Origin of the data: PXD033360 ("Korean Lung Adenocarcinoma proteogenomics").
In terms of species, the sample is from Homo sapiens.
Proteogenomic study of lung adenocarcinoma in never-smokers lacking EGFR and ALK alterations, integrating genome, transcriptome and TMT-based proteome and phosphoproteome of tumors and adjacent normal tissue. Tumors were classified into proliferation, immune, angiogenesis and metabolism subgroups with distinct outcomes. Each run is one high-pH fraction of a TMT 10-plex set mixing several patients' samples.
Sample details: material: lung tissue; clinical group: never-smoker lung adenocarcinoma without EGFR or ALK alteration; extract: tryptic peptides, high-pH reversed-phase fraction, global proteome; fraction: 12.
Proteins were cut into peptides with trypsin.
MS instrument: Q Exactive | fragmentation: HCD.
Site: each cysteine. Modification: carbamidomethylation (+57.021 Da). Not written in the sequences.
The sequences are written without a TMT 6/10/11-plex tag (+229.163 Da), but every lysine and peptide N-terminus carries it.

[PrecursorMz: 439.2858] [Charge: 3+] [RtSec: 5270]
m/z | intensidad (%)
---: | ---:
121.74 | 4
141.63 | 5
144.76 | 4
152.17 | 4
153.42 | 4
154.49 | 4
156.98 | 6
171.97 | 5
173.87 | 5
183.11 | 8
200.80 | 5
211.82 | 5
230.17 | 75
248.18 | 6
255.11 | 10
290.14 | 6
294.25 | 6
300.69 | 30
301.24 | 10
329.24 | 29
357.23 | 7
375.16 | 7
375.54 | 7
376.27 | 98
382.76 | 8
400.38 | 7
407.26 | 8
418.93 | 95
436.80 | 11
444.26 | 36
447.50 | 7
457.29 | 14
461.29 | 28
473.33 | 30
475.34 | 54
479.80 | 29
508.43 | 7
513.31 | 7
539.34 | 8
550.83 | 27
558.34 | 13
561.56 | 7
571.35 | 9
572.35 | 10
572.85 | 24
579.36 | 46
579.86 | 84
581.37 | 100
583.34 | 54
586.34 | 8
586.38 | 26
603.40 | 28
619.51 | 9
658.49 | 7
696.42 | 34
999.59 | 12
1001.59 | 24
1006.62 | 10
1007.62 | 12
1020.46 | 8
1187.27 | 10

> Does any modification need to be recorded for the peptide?
No.

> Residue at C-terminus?
Lysine [K].

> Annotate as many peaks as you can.
376.27: y1+, 230.17: tag ion, 475.34: y2+, 583.34: b3-NH3+, 444.26: b2+, 696.42: b4-NH3+, 300.69: b3++, 329.24: b1+, 603.40: y3+, 586.38: y3-NH3+, 436.80: y5++, 301.24: a1+, 357.23: b4++

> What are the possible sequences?
VDRLQVK
Est. probability: 0.99
Other contenders: none

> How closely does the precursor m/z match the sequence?
Since the calculated m/z is 439.2869, the error works out to -2.5 ppm.

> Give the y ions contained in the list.
y1, y2, y3 and y5.